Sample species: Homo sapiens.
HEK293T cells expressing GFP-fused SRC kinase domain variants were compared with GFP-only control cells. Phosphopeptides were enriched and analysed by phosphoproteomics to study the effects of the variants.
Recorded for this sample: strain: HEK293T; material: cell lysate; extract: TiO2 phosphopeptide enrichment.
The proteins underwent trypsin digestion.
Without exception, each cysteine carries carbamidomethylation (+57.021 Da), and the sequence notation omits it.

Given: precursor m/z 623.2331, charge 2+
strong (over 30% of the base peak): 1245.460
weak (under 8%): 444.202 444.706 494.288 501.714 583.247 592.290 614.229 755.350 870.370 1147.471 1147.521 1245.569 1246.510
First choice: Y(+79.97)DDYDRYR
Confidence in the match: 0.90
Next best: nothing close
Monoisotopic mass: 1244.4499 Da; Bonds covered: 3 of 7; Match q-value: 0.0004; Taxon: Homo sapiens; Stretches of unproven order: D3-D5, R6-R8
Annotated peaks:
y6^2+ 444.202
y3 494.288
y7^2+ 501.714
y4-NH3 592.290
prec-H2O^2+ 614.229
y5-NH3 755.350
y6-NH3 870.370
prec 1245.460